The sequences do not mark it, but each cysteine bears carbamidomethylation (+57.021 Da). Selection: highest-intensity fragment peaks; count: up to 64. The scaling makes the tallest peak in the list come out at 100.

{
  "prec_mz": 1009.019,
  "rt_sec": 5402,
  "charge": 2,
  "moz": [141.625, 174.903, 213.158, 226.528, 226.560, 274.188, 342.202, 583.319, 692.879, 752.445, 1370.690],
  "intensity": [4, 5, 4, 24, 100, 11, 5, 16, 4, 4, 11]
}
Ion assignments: [(274.19, "y2+"), (583.32, "y5+"), (1370.69, "y12+"), (213.16, "b2+"), (342.20, "b3+")]
Assignment: VIEFGTPGYDELLPPDVR (90%)
Molecular formula: C93H141N21O29 | Calculated monoisotopic mass: 2016.0204 Da | Intensity explained: 25% | Protein: Uncharacterized protein (FOMPIDRAFT_1053948, S8DR29) | Position in protein: 100-117 | Order not shown by the fragments: V1-I2, F4-T6, P7-L13, P14-D16, V17-R18

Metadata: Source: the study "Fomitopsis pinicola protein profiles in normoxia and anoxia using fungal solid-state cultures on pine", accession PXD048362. Taxonomy: Fomitopsis pinicola. Digested with trypsin. Acquisition was done on Orbitrap Exploris 480.